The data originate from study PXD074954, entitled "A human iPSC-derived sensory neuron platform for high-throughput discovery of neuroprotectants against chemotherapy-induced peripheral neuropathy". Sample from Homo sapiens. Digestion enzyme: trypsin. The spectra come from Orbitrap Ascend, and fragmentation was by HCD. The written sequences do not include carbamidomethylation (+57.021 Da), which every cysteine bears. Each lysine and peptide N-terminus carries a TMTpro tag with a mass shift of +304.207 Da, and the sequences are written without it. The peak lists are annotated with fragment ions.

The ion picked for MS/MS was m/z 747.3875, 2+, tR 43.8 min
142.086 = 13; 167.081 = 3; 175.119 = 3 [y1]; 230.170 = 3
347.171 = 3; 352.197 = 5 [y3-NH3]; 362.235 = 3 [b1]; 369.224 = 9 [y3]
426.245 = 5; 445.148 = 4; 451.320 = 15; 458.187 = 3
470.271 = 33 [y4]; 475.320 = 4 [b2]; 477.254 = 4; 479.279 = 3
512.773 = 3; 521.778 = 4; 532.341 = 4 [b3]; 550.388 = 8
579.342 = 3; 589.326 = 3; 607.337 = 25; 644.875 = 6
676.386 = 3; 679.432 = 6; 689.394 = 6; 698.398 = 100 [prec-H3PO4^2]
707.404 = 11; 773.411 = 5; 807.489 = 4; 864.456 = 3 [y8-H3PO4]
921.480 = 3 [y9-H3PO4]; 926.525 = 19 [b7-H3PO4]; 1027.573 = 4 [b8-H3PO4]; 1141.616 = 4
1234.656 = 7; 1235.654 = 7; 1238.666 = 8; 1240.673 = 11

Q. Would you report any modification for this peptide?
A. Yes, the peptide carries phosphorylation on S5.

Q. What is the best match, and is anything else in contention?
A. GLGPS(+79.97)IDTPPR
Confidence: 0.99
Next best: none close

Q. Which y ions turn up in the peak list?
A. y1, y3 and y4.

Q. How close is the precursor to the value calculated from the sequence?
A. The calculated value is m/z 747.3879, and the resulting error is -0.5 ppm.

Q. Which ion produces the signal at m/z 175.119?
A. The peak at m/z 175.119 is assigned to y1, which represents the last residue (R), charge 1+.